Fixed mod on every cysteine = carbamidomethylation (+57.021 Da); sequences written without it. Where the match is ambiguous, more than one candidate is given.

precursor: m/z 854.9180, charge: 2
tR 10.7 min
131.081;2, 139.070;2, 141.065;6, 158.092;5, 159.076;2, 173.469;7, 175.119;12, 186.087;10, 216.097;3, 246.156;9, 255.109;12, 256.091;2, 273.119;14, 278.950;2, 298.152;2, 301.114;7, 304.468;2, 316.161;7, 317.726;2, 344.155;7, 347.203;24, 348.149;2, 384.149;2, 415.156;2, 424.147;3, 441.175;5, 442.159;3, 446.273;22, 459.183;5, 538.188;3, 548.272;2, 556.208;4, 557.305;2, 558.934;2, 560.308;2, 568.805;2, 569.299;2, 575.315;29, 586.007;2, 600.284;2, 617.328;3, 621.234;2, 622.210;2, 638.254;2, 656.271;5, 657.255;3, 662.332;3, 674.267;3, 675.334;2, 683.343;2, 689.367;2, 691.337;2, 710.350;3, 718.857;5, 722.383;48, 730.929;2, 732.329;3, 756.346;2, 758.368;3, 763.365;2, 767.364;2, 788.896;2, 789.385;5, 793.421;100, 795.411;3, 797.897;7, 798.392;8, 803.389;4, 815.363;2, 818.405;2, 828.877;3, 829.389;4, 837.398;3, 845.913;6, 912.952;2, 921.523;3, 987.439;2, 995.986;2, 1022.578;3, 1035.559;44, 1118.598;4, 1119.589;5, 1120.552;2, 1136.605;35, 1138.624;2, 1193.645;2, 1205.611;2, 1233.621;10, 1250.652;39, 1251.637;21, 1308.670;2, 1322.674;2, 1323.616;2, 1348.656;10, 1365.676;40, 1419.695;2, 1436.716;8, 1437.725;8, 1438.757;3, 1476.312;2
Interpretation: GTNADNTK(gg)AFEVTAR
Chance of being right: 0.99
Modifications: a diglycine remnant of ubiquitin on K8
Formula: C70H113N23O27
Theoretical neutral mass: 1707.8176 Da
Precursor error: +2.2 ppm
Intensity explained: 78%
Cleavages seen: 13 of 14
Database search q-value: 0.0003
Protein: Villin-1 (Vil1, Q62468)
Protein positions: 522-536
Taxon: Mus musculus
Stretches of unproven order: G1-T2
Ion assignments: 175.119 -> y1 | 246.156 -> y2 | 347.203 -> y3 | 446.273 -> y4 | 575.315 -> y5 | 722.383 -> y6 | 793.421 -> y7 | 1035.559 -> y8 | 1136.605 -> y9 | 568.805 -> y9++ | 1250.652 -> y10 | 1365.676 -> y11 | 683.343 -> y11++ | 1436.716 -> y12 | 718.857 -> y12++ | 159.076 -> b2 | 273.119 -> b3 | 344.155 -> b4 | 459.183 -> b5 | 674.267 -> b7 | 987.439 -> b9 | 158.092 -> y1-NH3 | 557.305 -> y5-H2O | 1118.598 -> y9-H2O | 1119.589 -> y9-NH3 | 1233.621 -> y10-NH3 | 1348.656 -> y11-NH3 | 1419.695 -> y12-NH3 | 710.350 -> y12-NH3++ | 767.364 -> y13-NH3++ | 141.065 -> b2-H2O | 255.109 -> b3-H2O | 256.091 -> b3-NH3 | 441.175 -> b5-H2O | 442.159 -> b5-NH3 | 656.271 -> b7-H2O | 657.255 -> b7-NH3 | 131.081 -> a2 | 316.161 -> a4 | 845.913 -> p-H2O++ | 186.087 -> int(NA) | 216.097 -> int(TN) | 301.114 -> int(NAD) | 415.156 -> int(NADN) | 1437.725 -> y12 isotope

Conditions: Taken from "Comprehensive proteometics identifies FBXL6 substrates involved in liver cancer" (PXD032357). The sample was prepared from Mus musculus. Sample conditions: material: liver tissue; health: hepatocellular carcinoma. The proteins were cleaved with trypsin. Spectra were recorded on Orbitrap Fusion using HCD fragmentation.